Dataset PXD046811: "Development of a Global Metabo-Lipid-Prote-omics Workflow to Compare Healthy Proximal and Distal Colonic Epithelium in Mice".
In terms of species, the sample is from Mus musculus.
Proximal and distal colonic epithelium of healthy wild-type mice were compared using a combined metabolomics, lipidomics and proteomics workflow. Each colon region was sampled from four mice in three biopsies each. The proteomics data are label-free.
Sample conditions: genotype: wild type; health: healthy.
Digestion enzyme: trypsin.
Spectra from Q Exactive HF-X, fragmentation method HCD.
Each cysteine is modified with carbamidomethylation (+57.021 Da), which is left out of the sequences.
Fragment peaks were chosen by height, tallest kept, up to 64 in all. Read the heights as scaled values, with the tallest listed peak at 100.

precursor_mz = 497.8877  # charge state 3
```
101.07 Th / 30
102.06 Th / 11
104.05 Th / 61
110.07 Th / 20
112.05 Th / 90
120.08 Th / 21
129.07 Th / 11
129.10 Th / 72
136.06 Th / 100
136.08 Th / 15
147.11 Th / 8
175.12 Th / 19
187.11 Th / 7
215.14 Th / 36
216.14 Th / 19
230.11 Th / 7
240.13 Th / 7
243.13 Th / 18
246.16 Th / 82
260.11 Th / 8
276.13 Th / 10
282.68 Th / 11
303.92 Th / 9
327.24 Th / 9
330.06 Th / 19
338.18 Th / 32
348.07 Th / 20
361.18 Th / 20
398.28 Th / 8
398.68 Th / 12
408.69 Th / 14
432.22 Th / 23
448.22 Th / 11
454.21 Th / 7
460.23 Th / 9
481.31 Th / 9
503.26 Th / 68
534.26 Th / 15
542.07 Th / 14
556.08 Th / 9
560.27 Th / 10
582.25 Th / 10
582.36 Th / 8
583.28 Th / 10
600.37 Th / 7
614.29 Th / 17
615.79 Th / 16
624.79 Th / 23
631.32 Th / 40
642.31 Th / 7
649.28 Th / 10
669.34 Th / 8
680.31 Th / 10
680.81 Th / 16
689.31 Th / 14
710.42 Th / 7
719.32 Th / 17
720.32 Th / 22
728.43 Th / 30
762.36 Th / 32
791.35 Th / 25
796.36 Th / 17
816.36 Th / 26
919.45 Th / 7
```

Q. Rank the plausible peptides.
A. MDDKSVPHEDYR [0.99]

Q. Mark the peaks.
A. 175.12 -> y1 +R, 338.18 -> y2 +Y, 582.25 -> y4 +ED, 816.36 -> y6 +PH, 408.69 -> y6²⁺, 680.81 -> y11²⁺, 454.21 -> y11³⁺, 614.29 -> y10-H2O²⁺, 102.06 -> immonium E, 104.05 -> immonium M, 110.07 -> immonium H, 136.08 -> immonium Y
Likely also present: KVVATTQMQAADAR/3 at m/z 497.27, with 246.16 -> y2, 327.24 -> b3, 398.28 -> b4, 432.22 -> y4, 503.26 -> y5, 600.37 -> b6, 631.32 -> y6, 728.43 -> b7, 762.36 -> y7